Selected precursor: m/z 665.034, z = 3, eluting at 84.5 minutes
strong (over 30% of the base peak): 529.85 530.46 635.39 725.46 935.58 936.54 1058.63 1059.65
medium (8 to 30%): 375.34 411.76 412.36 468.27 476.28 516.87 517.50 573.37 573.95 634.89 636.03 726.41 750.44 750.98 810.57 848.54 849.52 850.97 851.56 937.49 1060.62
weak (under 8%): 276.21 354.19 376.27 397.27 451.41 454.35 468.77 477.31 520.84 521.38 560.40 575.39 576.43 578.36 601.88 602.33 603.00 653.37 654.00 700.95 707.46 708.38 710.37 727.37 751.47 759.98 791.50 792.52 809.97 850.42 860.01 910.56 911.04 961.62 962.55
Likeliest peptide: (tmtpro)-DGTFPLPIGESVTVTR
Assignment confidence: very high
Chemical formula: C83[13C]7H146N20[15N]2O28
Explained intensity: 46%
Backbone bonds with an ion: 11 of 15
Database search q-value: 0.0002
Protein match: Intercellular adhesion molecule 1 (ICAM1, P05362)
Residues: 434-449
Species: Homo sapiens
Measured neutral mass: 1992.080 Da
Fragment ions: y2 at 276.21, y3 at 375.34, y3 iso1 at 376.27, b5(2+) at 411.76, b6(2+) at 468.27, y4 at 476.28, b7(2+) at 516.87, y10(2+) at 529.85, b3-H2O at 560.40, b8(2+) at 573.37, y5 at 575.39, y5 iso1 at 576.43, b3 at 578.36, b9(2+) at 601.88, y12(2+) at 634.89, b11-H2O(2+) at 700.95, b4-H2O at 707.46, b4 at 725.46, b4 iso1 at 726.41, y7 at 791.50, y7 iso1 at 792.52, b13(2+) at 809.97, y8 at 848.54, b6 at 935.58, y9 at 961.62, y10 at 1058.63

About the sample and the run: The biological source of the sample is Homo sapiens. OOPS (AGPC phase partition) interfaces and inputs solubilised in RapiGest, reduced, alkylated, trypsin digested, TMTpro labelled, high-pH reverse-phase fractionated; nano-LC C18 on Orbitrap Eclipse, DDA with TMT MS2/MS3. Experimental condition: material: cultured cells; extract: OOPS interface (RNA-bound proteins); mixed conditions: mesothelioma patient-derived cell lines 7T, 8T, 13T and healthy primary control cells. enzyme=trypsin. Dissociation method: CID. Fragment tolerance: 0.5 m/z.